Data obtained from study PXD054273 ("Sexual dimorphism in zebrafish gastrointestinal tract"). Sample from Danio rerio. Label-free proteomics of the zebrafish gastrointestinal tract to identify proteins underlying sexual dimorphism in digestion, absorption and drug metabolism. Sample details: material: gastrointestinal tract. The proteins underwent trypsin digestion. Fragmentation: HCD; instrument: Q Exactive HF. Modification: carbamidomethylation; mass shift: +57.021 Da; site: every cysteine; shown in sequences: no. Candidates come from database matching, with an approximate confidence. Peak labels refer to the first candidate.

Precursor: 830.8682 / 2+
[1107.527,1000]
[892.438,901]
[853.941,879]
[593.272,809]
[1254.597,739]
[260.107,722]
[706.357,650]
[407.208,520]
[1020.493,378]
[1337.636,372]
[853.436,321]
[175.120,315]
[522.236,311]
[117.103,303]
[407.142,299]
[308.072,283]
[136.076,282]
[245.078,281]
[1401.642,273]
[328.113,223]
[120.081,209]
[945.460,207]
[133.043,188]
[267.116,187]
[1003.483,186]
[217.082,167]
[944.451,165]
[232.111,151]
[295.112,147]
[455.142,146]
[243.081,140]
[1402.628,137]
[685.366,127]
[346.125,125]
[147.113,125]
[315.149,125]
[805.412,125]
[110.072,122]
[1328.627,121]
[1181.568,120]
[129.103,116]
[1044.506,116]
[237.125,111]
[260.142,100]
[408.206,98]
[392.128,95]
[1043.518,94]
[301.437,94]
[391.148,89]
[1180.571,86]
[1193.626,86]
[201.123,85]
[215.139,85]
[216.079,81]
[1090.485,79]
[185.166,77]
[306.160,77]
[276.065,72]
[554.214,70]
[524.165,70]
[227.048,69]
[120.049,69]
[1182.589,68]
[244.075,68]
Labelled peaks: Imm-F 120.081 | Imm-C(cam) 133.043 | y1 175.120 | internal-DT 217.082 | a2 232.111 | b2 260.107 | internal-M[Oxidation]F-CO 267.116 | internal-M[Oxidation]F 295.112 | y2 306.160 | internal-CM[Oxidation] 308.072 | b3 407.142 | y3 407.208 | internal-CM[Oxidation]F 455.142 | y4 522.236 | b4 554.214 | y5 593.272 | y6 706.357 | y7 892.438 | y8 1020.493 | y9 1107.527 | y10 1254.597 | y11-CH4SO 1337.636 | y11 1401.642
Interpretation: VCM[Oxidation]FSQWIADTMR
Est. probability: 99%
Runners-up: n/a
Molecular formula: C71H109N19O21S3
Calculated mass: 1659.7208 Da
Precursor mass error: +0.7 ppm
Order not fixed by the main ion series: V1-C2